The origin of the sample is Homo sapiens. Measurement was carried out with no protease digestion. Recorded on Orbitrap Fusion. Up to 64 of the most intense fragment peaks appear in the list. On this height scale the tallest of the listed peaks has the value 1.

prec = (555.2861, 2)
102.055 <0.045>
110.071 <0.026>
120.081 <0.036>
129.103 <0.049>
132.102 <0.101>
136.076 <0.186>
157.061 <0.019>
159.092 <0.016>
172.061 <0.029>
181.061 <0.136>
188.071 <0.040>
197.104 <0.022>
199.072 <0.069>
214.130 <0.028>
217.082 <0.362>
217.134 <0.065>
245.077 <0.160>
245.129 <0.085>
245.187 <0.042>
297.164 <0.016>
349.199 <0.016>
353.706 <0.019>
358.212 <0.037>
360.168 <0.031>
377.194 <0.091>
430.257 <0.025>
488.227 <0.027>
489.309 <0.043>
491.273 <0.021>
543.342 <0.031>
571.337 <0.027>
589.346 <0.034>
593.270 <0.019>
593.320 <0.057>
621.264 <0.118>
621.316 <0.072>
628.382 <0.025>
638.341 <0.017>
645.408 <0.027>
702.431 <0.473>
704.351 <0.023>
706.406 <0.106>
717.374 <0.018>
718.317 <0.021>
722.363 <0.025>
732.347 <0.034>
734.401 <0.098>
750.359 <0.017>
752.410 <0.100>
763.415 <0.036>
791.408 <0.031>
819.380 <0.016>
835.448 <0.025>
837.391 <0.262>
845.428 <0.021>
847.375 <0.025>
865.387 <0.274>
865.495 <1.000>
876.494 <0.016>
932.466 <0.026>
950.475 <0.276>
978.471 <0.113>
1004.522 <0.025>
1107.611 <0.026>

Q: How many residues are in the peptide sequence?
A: Its length is 9 residues.

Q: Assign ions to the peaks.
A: 132.102: y1, 245.187: y2, 489.309: y4, 645.408: y5, 702.431: y6, 865.495: y7, 245.077: b2, 621.264: b5, 718.317: b6, 865.387: b7, 978.471: b8, 628.382: y5-NH3, 847.375: b7-H2O, 217.082: a2, 593.270: a5, 837.391: a7, 950.475: a8, 214.130: internal GR, 217.134: internal PF-CO, 245.129: internal PF, 358.212: internal PFL, 377.194: internal YGR, 102.055: imm E, 120.081: imm F, 136.076: imm Y

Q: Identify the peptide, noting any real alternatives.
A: {"DEYGRPFLI": 0.99}

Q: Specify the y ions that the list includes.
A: y1, y2, y4, y5, y6 and y7.